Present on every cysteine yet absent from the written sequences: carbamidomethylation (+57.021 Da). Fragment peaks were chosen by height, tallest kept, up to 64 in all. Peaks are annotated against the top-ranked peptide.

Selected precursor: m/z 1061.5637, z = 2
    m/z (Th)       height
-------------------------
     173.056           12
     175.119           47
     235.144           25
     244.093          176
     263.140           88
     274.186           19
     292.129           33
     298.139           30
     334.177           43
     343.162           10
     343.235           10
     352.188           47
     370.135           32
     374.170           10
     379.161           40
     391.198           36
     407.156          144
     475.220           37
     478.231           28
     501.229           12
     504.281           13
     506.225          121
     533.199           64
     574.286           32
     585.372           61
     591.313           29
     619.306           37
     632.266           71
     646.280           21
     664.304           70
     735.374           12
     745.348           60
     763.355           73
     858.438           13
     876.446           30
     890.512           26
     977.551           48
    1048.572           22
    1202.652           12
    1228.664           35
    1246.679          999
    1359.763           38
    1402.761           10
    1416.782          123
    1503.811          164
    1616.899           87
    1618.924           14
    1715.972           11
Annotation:
y_1: 175.119
y_2: 274.186
y_5: 585.372
y_8: 890.512
y_10: 1048.572
y_12: 1246.679
y_13: 1359.763
y_14: 1416.782
y_15: 1503.811
y_16: 1616.899
y_17: 1715.972
b_2: 173.056
b_3: 244.093
b_4: 407.156
b_5: 506.225
b_6: 619.306
b_8: 763.355
b_9: 876.446
y_12-H2O: 1228.664
b_8-H2O: 745.348
b_9-H2O: 858.438
a_4: 379.161
a_5: 478.231
a_6: 591.313
internal YV-CO: 235.144
internal YV: 263.140
internal GAY: 292.129
internal AYV: 334.177
internal GAYV: 391.198
Putative peptide: DGAYVLSGIPTASGTFPLTVR
Estimated confidence: 0.99
Chemical formula: C96H152N24O30
Theoretical neutral mass: 2121.1106 Da
Error: +1.0 ppm
Explained intensity: 82%
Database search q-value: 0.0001
Source protein: Ig domain protein (MXAN_5098, Q1D271)
Observed mass: 2121.113 Da
Order not fixed by the main ion series: D1-G2, P10-T11, A12-S13, G14-F16, P17-T19

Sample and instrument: The sample was prepared from Myxococcus xanthus DK 1622. Conditions of this sample: strain: DK1622 derivative. Cleavage enzyme: trypsin. Recorded on Q Exactive.